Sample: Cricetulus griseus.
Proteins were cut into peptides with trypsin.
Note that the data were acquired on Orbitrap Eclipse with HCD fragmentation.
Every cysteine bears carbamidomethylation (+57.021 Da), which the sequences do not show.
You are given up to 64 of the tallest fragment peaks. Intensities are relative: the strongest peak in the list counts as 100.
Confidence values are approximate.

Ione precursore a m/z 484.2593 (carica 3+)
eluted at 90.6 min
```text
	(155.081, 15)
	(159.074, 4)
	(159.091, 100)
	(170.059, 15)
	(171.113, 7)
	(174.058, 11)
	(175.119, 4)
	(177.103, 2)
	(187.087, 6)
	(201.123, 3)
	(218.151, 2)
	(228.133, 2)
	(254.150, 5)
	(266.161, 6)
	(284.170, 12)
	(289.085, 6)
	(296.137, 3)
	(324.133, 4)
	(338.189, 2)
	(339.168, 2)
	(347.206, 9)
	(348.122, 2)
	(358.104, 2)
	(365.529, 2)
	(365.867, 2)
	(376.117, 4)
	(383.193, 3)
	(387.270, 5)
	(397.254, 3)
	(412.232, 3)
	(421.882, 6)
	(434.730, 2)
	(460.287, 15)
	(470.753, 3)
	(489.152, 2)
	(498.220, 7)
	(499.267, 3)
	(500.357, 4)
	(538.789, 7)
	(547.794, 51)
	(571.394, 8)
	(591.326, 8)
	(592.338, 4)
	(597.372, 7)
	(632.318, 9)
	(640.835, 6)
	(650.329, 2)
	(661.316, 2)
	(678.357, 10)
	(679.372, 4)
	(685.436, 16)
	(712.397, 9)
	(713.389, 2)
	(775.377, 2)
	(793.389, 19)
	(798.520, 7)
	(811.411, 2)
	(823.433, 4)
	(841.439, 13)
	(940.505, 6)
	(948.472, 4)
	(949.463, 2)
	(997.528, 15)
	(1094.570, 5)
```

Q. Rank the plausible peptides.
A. GLWPGVEDLSLHK (99%)

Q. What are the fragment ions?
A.
159.091 imm W
547.794 y(10) 2+
155.081 internal PG
997.528 y(9)
841.439 y(7)
284.170 y(2)
632.318 y(11)-NH3 2+
712.397 y(6)
171.113 b(2)
597.372 y(5)
538.789 y(10)-H2O 2+
498.220 internal PGVED
940.505 y(8)
640.835 y(11) 2+
266.161 y(2)-H2O
254.150 internal PGV
1094.570 y(10)
823.433 y(7)-H2O
383.193 internal PGVE
201.123 internal LS
499.267 y(9) 2+
397.254 y(3)
470.753 y(8) 2+
365.867 y(10) 3+ M+1
365.529 y(10) 3+